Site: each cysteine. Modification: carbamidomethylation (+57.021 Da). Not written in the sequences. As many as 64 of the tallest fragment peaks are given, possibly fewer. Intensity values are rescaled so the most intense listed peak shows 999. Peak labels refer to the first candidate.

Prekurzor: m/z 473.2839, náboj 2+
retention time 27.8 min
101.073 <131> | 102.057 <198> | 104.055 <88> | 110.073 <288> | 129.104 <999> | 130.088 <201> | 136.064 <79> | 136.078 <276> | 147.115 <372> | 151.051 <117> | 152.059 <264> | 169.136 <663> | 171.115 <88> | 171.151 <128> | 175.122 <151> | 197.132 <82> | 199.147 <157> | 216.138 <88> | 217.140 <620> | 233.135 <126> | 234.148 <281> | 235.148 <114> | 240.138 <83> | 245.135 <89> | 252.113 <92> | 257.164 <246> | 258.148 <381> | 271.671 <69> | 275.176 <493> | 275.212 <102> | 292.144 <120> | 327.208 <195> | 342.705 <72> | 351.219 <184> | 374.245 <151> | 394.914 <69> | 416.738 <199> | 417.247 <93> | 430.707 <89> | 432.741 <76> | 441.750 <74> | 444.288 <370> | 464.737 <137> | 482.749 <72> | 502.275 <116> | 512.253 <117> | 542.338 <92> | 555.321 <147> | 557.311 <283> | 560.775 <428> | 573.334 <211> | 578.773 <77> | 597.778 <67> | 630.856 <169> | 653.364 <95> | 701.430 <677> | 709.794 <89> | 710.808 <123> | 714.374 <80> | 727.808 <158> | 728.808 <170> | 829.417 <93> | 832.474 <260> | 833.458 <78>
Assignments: 147.115 y1, 234.148 y2, 444.288 y4, 573.334 y5, 701.430 y6, 351.219 y6++, 832.474 y7, 416.738 y7++, 245.135 b2, 502.275 b4, 129.104 y1-H2O, 130.088 y1-NH3, 216.138 y2-H2O, 555.321 y5-H2O, 342.705 y6-NH3++, 217.140 a2, 102.057 imm E, 104.055 imm M
Candidate: LMKEPISK
Est. probability: 99%
Alternatives: -
Modifications: none
Chemical formula: C42H76N10O12S
Monoisotopic mass: 944.5365 Da
Mass error: +17.7 ppm
Share of listed intensity explained: 41%
Backbone bonds with an ion: 6 of 7

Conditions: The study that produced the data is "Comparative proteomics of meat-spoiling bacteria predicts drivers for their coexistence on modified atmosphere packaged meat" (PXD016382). Sample conditions: material: bacterial cells; medium: meat simulation medium; time: exponential growth phase. The proteins had been digested by trypsin. Measured on Q Exactive HF-X (HCD).